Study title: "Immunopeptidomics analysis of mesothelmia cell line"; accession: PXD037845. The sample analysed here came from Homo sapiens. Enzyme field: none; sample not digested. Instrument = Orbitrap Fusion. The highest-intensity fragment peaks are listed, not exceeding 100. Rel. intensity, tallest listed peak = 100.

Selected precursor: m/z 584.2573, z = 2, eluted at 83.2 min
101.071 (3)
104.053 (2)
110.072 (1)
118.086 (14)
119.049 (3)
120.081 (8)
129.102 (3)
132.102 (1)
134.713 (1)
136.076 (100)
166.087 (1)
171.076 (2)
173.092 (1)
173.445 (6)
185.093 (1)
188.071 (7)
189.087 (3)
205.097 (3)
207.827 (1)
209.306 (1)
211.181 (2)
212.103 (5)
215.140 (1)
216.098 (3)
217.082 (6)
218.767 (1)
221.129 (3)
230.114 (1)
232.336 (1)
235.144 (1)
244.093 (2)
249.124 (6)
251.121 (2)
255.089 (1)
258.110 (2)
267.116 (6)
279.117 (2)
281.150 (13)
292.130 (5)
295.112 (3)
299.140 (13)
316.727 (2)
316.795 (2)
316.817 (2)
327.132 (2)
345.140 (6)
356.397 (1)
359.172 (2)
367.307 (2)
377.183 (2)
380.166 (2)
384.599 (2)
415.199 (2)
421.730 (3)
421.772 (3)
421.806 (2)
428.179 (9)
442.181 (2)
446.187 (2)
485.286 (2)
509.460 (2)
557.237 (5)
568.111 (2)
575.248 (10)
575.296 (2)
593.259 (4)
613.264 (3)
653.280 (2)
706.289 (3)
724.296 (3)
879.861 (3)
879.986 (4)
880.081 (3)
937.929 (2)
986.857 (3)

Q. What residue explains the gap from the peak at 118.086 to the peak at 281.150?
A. The distance between the peaks is 163.064, which fits the residue mass of tyrosine (Y), 163.063.

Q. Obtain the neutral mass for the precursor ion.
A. The calculation (m/z − 1.00728) × 2 returns 1166.500 Da.

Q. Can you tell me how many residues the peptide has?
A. The peptide is 9 residues long.

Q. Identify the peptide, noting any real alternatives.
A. SEQTFMYYV
Estimated confidence: 0.99
Not ruled out: none close

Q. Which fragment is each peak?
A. imm Q (101.07), imm M (104.05), y1 (118.09), imm F (120.08), imm Y (136.08), a2 (189.09), internal QT-H2O (212.10), b2 (217.08), internal TF-CO (221.13), internal QT (230.11), internal TF (249.12), internal FM-CO (251.12), internal EQ (258.11), internal MY-CO (267.12), internal FM (279.12), y2 (281.15), internal MY (295.11), b3-H2O (327.13), b3 (345.14), internal QTF-H2O (359.17), internal QTF (377.18), internal TFM (380.17), b4-H2O (428.18), internal FMY (442.18), b4 (446.19), y4 (575.25), b5 (593.26), b6-H2O (706.29), b6 (724.30)

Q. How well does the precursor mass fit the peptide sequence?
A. +4.0 ppm, based on a calculated m/z of 584.2550.

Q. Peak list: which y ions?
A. y1, y2 and y4.